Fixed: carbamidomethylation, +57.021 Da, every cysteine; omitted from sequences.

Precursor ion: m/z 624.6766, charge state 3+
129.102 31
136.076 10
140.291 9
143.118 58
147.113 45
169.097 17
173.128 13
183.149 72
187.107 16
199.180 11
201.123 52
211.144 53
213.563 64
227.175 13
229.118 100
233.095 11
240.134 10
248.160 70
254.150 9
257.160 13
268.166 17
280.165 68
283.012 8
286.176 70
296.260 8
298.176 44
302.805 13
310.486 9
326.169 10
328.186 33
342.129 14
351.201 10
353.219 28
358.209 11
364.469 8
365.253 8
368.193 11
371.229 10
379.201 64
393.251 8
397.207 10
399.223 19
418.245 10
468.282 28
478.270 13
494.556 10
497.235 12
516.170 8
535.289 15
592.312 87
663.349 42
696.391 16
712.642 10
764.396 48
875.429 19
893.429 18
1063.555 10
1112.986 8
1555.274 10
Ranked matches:
1. LDVAPLSLGIETAGGVMTK [0.99]
Modified residues: none
Formula: C82H142N20O27S
Monoisotopic mass: 1871.0074 Da
Error: +0.3 ppm
Intensity explained: 64%
Bond coverage: 12 of 18
Cleavage: one end was not made by the enzyme
Order not fixed by the main ion series: L1-D2, P5-S7, L8-E11
Peak annotations:
129.102 31 y1-H2O
136.076 10 ?
140.291 9 ?
143.118 58 ?
147.113 45 y1
169.097 17 int AP
173.128 13 ?
183.149 72 int PL-CO
187.107 16 ?
199.180 11 ?
201.123 52 a2
211.144 53 int PL
213.563 64 ?
227.175 13 ?
229.118 100 b2
233.095 11 int MT
240.134 10 ?
248.160 70 y2
254.150 9 ?
257.160 13 ?
268.166 17 int VAP
280.165 68 int PLS-H2O
283.012 8 ?
286.176 70 ?
296.260 8 ?
298.176 44 int PLS
302.805 13 ?
310.486 9 ?
326.169 10 ?
328.186 33 b3
342.129 14 ?
351.201 10 ?
353.219 28 ?
358.209 11 ?
364.469 8 ?
365.253 8 ?
368.193 11 ?
371.229 10 a4
379.201 64 y3
393.251 8 ?
397.207 10 ?
399.223 19 b4
418.245 10 ?
468.282 28 int PLSLG
478.270 13 y4
494.556 10 ?
497.235 12 ?
516.170 8 ?
535.289 15 y5
592.312 87 y6
663.349 42 y7
696.391 16 b7
712.642 10 ?
764.396 48 y8
875.429 19 y9-H2O
893.429 18 ?
1063.555 10 ?
1112.986 8 ?
1555.274 10 ?

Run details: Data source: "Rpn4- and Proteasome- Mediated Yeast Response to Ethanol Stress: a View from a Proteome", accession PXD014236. Organism(s): Saccharomyces cerevisiae. Baker's yeast strains (wild type, RPN4 deletion, and reduced-proteasome PRE1 promoter mutant) were exposed briefly to ethanol. The proteomes were compared to see how the ubiquitin-proteasome system and Rpn4 shape the ethanol stress response. The sample: medium: YPD. Peptides were produced with trypsin as the protease. MS/MS acquired on Q Exactive HF.